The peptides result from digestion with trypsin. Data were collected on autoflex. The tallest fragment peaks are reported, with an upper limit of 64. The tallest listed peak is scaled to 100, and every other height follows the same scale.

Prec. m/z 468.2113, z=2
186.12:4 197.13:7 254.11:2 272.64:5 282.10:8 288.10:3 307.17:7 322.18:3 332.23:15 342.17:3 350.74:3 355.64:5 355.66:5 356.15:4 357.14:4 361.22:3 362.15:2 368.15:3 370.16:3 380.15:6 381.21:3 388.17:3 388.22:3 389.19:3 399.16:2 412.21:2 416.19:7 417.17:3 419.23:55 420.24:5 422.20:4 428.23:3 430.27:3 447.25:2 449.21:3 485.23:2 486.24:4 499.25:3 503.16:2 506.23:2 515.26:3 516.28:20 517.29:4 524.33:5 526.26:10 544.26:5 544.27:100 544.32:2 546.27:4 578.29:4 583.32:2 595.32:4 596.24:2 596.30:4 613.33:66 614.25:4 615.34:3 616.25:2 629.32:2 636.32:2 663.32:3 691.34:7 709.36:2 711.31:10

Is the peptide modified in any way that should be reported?
Yes, report cyclisation to pyroglutamate on the N-terminus and phosphorylation on S4.

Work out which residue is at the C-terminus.
It is lysine (K).

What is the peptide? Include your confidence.
1) (pyro)-QLPS(ph)DGKK, 0.98

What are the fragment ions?
y6-H3PO4: 613.33
precursor-H3PO4²⁺: 419.23
y5-H3PO4: 516.28
y3: 332.23
y6: 711.31
y6-H3PO4²⁺: 307.17
b7-H3PO4: 691.34
a2: 197.13
y6²⁺: 356.15
internal GK: 186.12
y5: 614.25
b3: 322.18
y4: 447.25
y5-H2O: 596.24

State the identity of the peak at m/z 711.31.
m/z 711.31 = y6; the last 6 residues (PSDGKK), charge 1+.

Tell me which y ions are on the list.
y3, y4, y5 and y6.